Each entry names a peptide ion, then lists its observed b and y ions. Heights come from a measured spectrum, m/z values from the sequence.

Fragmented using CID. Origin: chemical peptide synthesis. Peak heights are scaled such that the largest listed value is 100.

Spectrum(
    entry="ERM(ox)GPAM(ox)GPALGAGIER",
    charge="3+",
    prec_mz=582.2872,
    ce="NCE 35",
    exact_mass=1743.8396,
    mz_values=[175.119, 209.126, 217.097, 245.608, 273.156, 286.151, 294.134, 301.666, 304.162, 358.208, 403.170, 417.246, 431.681, 433.186, 442.253, 470.764, 474.267, 480.207, 490.208, 515.726, 544.282, 545.304, 572.268, 587.261, 600.779, 602.326, 628.327, 636.297, 656.838, 658.298, 664.808, 715.410, 721.350, 730.355, 786.447, 805.333, 808.406, 862.355, 883.500, 940.521, 959.407, 1030.444, 1087.556, 1158.594, 1328.609],
    intensity_values=[1, 1, 1, 1, 1, 2, 1, 1, 3, 4, 8, 3, 6, 1, 23, 24, 21, 3, 3, 22, 14, 17, 28, 1, 8, 100, 6, 17, 4, 6, 5, 27, 4, 8, 9, 8, 1, 7, 10, 14, 1, 1, 1, 1, 1],
    ion=["y1", "y3++", "b3++", "b4++", "y5++", "b2", "b5++", "y6++", "y2", "y7++", "b7++", "y3", "b8++", "b3", "y9++", "y10++", "y4", "b9++", "b4", "b10++", "y11++", "y5", "b11++", "b5", "b12++", "y6", "y13++", "b13++", "y14++", "b6", "b14++", "y7", "b15++", "y15++", "y8", "b7", "y16++", "b8", "y9", "y10", "b9", "b10", "y11", "y12", "b14"]
)

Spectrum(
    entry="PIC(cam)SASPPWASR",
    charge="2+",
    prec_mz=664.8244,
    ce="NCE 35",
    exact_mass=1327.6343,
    mz_values=[211.144, 262.151, 333.188, 357.190, 371.175, 436.225, 458.207, 519.267, 529.244, 559.756, 616.276, 616.298, 616.320, 713.329, 713.373, 800.405, 810.381, 871.442, 958.474, 996.461, 1067.498, 1118.505, 1154.530, 1231.589],
    intensity_values=[6, 5, 5, 2, 19, 1, 6, 2, 18, 22, 44, 44, 44, 100, 100, 73, 2, 18, 35, 6, 5, 46, 3, 1],
    ion=["b2", "y2", "y3", "y6++", "b3", "y8++", "b4", "y4", "b5", "y10++", "b6", "y11++", "y5", "b7", "y6", "y7", "b8", "y8", "y9", "b9", "b10", "y10", "b11", "y11"]
)

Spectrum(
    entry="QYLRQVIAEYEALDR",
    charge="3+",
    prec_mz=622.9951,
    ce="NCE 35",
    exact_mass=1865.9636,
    mz_values=[175.119, 202.119, 281.161, 290.146, 292.129, 302.158, 345.190, 383.690, 394.724, 403.230, 405.213, 448.211, 451.266, 474.267, 483.730, 486.785, 540.272, 551.306, 561.314, 603.310, 632.838, 689.373, 697.359, 732.878, 766.373, 788.428, 788.441, 789.420, 846.933, 895.416, 901.525, 966.453, 972.562, 1079.537, 1101.605, 1178.605, 1264.668, 1306.664],
    intensity_values=[2, 1, 1, 17, 4, 1, 5, 15, 16, 34, 5, 13, 27, 60, 13, 24, 15, 38, 11, 100, 10, 17, 38, 36, 58, 38, 38, 40, 8, 30, 17, 53, 6, 12, 6, 1, 1, 1],
    ion=["y1", "y3++", "b4++", "y2", "b2", "y5++", "b5++", "y6++", "b6++", "y3", "b3", "y7++", "b7++", "y4", "y8++", "b8++", "y9++", "b9++", "b4", "y5", "b10++", "b5", "b11++", "b12++", "y6", "y13++", "b6", "b13++", "b14++", "y7", "b7", "y8", "b8", "y9", "b9", "y10", "b10", "y11"]
)

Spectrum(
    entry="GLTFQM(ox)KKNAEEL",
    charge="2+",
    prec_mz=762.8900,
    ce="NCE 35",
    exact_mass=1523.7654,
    mz_values=[261.145, 272.160, 352.185, 390.187, 411.713, 416.232, 419.229, 461.224, 475.760, 532.781, 547.287, 553.779, 568.300, 575.267, 627.313, 632.821, 677.837, 694.323, 697.343, 703.362, 734.379, 822.418, 831.457, 950.513, 978.492, 1064.556, 1106.551, 1135.593, 1253.620, 1264.635, 1354.667],
    intensity_values=[3, 9, 1, 4, 1, 3, 5, 2, 3, 11, 19, 6, 10, 6, 24, 66, 52, 5, 100, 22, 6, 5, 18, 13, 16, 7, 8, 14, 5, 6, 2],
    ion=["y2", "b3", "y6++", "y3", "b7++", "y7++", "b4", "y4", "b8++", "b9++", "b5", "y9++", "b10++", "y5", "y10++", "b11++", "y11++", "b6", "b12++", "y6", "y12++", "b7", "y7", "b8", "y8", "b9", "y9", "b10", "y10", "b11", "y11"]
)

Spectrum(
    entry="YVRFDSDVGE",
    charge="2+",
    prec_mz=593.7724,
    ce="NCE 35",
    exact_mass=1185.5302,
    mz_values=[205.082, 263.139, 304.150, 341.171, 384.687, 419.177, 419.240, 442.201, 491.735, 506.209, 520.246, 566.309, 621.236, 681.336, 768.305, 768.367, 883.394, 924.406, 982.463, 1023.474, 1039.484],
    intensity_values=[23, 3, 6, 1, 1, 8, 8, 4, 14, 13, 23, 2, 1, 9, 10, 10, 25, 12, 100, 1, 30],
    ion=["y2", "b2", "y3", "b5++", "b6++", "y4", "b3", "b7++", "b8++", "y5", "b9++", "b4", "y6", "b5", "y7", "b6", "b7", "y8", "b8", "y9", "b9"]
)

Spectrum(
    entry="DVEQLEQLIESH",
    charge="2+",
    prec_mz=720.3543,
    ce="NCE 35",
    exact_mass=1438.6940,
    mz_values=[215.103, 243.109, 344.145, 363.693, 372.151, 428.214, 472.204, 484.756, 485.235, 548.785, 585.288, 598.320, 613.307, 662.841, 714.330, 726.378, 842.389, 855.421, 955.473, 968.505, 1068.557, 1096.563, 1197.600, 1225.606, 1284.632],
    intensity_values=[2, 11, 7, 1, 60, 1, 12, 2, 44, 4, 33, 28, 38, 2, 1, 17, 14, 69, 52, 36, 100, 22, 16, 8, 3],
    ion=["b2", "y2", "b3", "y6++", "y3", "y7++", "b4", "y8++", "y4", "y9++", "b5", "y5", "y10++", "y11++", "b6", "y6", "b7", "y7", "b8", "y8", "b9", "y9", "b10", "y10", "b11"]
)

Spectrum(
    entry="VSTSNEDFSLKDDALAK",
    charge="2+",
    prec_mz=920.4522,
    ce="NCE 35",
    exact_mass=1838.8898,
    mz_values=[331.234, 402.271, 437.256, 517.298, 554.306, 604.793, 618.273, 632.325, 662.307, 719.820, 733.300, 733.362, 755.339, 760.420, 811.881, 827.402, 847.399, 870.918, 873.504, 880.368, 960.536, 967.400, 1080.484, 1107.604, 1208.579, 1222.631, 1323.606, 1351.674, 1438.633, 1465.717, 1509.670, 1552.749, 1622.754, 1693.792],
    intensity_values=[5, 14, 1, 14, 1, 1, 2, 23, 3, 3, 21, 21, 6, 52, 6, 41, 100, 18, 19, 14, 32, 1, 6, 71, 3, 39, 10, 10, 26, 4, 6, 4, 12, 10],
    ion=["y3", "y4", "y8++", "y5", "y10++", "b11++", "b6", "y6", "b12++", "b13++", "b7", "y13++", "b14++", "y7", "b15++", "y15++", "b16++", "y16++", "y8", "b8", "y9", "b9", "b10", "y10", "b11", "y11", "b12", "y12", "b13", "y13", "b14", "y14", "b15", "b16"]
)

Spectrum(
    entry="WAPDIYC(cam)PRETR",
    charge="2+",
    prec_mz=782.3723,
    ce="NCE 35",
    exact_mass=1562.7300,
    mz_values=[258.124, 276.167, 355.176, 405.209, 409.701, 470.203, 491.232, 547.774, 561.310, 580.271, 583.287, 605.288, 644.793, 653.814, 658.363, 689.333, 695.316, 746.351, 818.394, 906.381, 981.457, 1003.434, 1094.541, 1159.535, 1209.568, 1288.578, 1306.621, 1389.626],
    intensity_values=[3, 32, 1, 2, 1, 1, 3, 100, 1, 1, 8, 1, 5, 46, 7, 7, 4, 5, 4, 1, 6, 1, 2, 3, 2, 39, 4, 6],
    ion=["b2", "y2", "b3", "y3", "y6++", "b4", "y7++", "y8++", "y4", "b9++", "b5", "y9++", "b10++", "y10++", "y5", "y11++", "b11++", "b6", "y6", "b7", "y7", "b8", "y8", "b9", "y9", "b10", "y10", "b11"]
)

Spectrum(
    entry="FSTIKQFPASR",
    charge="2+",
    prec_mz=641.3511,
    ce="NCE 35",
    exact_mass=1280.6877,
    mz_values=[235.108, 262.151, 289.158, 289.171, 333.188, 336.155, 353.188, 353.200, 417.235, 430.241, 449.239, 473.777, 475.261, 510.779, 524.301, 554.295, 567.817, 577.309, 577.334, 705.368, 705.393, 833.463, 852.461, 946.547, 949.514, 1020.551, 1047.595, 1107.583, 1134.627],
    intensity_values=[2, 2, 1, 1, 2, 5, 1, 1, 11, 33, 6, 8, 1, 2, 26, 2, 14, 53, 53, 100, 100, 55, 13, 11, 1, 2, 4, 3, 4],
    ion=["b2", "y2", "y5++", "b5++", "y3", "b3", "y6++", "b6++", "y7++", "y4", "b4", "y8++", "b8++", "b9++", "y9++", "b10++", "y10++", "y5", "b5", "y6", "b6", "y7", "b7", "y8", "b8", "b9", "y9", "b10", "y10"]
)

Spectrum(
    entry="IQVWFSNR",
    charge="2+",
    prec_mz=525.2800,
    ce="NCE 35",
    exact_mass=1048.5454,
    mz_values=[175.119, 242.150, 289.162, 341.218, 355.174, 376.194, 404.709, 468.738, 523.262, 674.366, 709.342, 761.398, 808.410, 875.441, 936.469],
    intensity_values=[1, 42, 2, 22, 1, 10, 1, 6, 1, 5, 56, 1, 100, 1, 2],
    ion=["y1", "b2", "y2", "b3", "y5++", "y3", "y6++", "y7++", "y4", "b5", "y5", "b6", "y6", "b7", "y7"]
)